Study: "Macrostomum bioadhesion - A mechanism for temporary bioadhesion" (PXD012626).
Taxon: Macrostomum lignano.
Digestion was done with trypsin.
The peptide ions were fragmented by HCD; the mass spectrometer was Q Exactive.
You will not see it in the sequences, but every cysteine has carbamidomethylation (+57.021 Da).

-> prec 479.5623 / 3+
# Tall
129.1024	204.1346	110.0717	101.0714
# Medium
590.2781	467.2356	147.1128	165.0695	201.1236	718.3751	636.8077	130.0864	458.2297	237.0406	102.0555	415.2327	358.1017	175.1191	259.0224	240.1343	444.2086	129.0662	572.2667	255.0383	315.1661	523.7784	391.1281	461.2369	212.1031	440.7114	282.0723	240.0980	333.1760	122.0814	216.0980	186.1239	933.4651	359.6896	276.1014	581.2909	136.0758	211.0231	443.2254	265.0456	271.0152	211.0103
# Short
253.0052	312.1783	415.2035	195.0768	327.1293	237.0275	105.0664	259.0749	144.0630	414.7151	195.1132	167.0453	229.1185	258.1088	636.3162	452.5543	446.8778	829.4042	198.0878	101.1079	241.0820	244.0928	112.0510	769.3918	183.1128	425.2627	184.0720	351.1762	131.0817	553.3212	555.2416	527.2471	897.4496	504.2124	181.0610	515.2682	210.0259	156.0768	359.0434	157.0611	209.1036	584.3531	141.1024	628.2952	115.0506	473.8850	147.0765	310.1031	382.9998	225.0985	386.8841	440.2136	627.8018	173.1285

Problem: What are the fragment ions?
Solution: y1 (147.1128); y2 (204.1346); y3 (333.1760); y4 (461.2369); y5 (590.2781); y6 (718.3751); y6 2+ (359.6896); y8 (933.4651); y8 2+ (467.2356); y9 2+ (523.7784); y10 2+ (581.2909); b2 (276.1014); b3 (391.1281); b4 (504.2124); y1-H2O (129.1024); y1-NH3 (130.0864); y2-H2O (186.1239); y3-H2O (315.1661); y4-H2O (443.2254); y4-NH3 (444.2086); y5-H2O (572.2667); y6-NH3 2+ (351.1762); y7-NH3 (829.4042); y7-H2O 2+ (414.7151); y8-H2O 2+ (458.2297); y9-NH3 2+ (515.2682); y11-H2O 2+ (636.3162); y11-NH3 2+ (636.8077); b2-CH4SO (212.1031); b2-NH3 (259.0749); b3-CH4SO (327.1293); b4-CH4SO (440.2136); b5-CH4SO (527.2471); p-NH3 3+ (473.8850); Q immonium (101.0714); K immonium (101.1079); E immonium (102.0555)

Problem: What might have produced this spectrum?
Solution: M[+15.9949]QDLSQKEQEGK (confident, 99%)

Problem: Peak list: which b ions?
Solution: b2, b3 and b4.